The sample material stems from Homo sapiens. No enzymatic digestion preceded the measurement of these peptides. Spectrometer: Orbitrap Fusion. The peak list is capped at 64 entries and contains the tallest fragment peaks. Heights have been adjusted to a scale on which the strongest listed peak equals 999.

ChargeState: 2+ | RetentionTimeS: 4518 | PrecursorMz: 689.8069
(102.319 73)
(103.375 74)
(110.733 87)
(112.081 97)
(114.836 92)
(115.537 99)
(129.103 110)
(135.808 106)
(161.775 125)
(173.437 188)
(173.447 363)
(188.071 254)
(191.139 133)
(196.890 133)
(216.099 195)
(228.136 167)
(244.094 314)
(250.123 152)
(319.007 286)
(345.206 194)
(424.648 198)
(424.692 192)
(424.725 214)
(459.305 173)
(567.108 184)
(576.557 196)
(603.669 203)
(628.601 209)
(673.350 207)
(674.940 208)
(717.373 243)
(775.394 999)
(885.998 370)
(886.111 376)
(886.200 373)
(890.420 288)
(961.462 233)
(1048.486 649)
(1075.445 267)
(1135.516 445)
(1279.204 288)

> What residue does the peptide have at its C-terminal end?
The residue is tryptophan (W).

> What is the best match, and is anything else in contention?
  NESSADWREVW | confident

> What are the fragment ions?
{"775.394": "y5", "1048.486": "y8", "1135.516": "y9", "244.094": "b2", "890.420": "y6", "1075.445": "b9", "961.462": "y7", "216.099": "a2"}

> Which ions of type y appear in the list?
y5, y6, y7, y8 and y9.

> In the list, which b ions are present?
b2 and b9.

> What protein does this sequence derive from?
Fatty acid synthase (FASN, P49327), residues 1801 to 1811.

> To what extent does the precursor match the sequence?
The expected m/z is 689.8047, making the error +3.1 ppm.